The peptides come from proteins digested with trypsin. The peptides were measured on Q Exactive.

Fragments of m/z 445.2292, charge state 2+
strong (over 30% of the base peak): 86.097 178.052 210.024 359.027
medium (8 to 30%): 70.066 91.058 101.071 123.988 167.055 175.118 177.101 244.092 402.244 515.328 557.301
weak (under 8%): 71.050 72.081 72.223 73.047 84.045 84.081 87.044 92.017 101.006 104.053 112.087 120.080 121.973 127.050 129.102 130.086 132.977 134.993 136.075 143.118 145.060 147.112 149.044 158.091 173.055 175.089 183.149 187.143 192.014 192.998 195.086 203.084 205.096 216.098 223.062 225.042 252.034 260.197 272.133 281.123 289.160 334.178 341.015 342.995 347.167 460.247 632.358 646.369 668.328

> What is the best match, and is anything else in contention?
1) GDAMLLGGR | 0.99

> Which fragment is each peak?
86.097 imm(L/I)
104.053 imm(M)
112.087 imm(R-NH3)
145.060 a2
158.091 y1-NH3
173.055 b2
175.118 y1
216.098 a3
244.092 b3
272.133 y3-NH3
289.160 y3
402.244 y4
515.328 y5
646.369 y6

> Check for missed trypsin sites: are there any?
Missed sites: 0.

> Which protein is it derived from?
Mercuric reductase (merA, A0A0K2GIB4), residues 201 to 209.

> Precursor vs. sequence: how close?
Expected m/z 445.2316; deviation -5.5 ppm.

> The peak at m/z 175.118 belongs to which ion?
What appears at m/z 175.118 is y1, namely the last residue (R), charge 1+.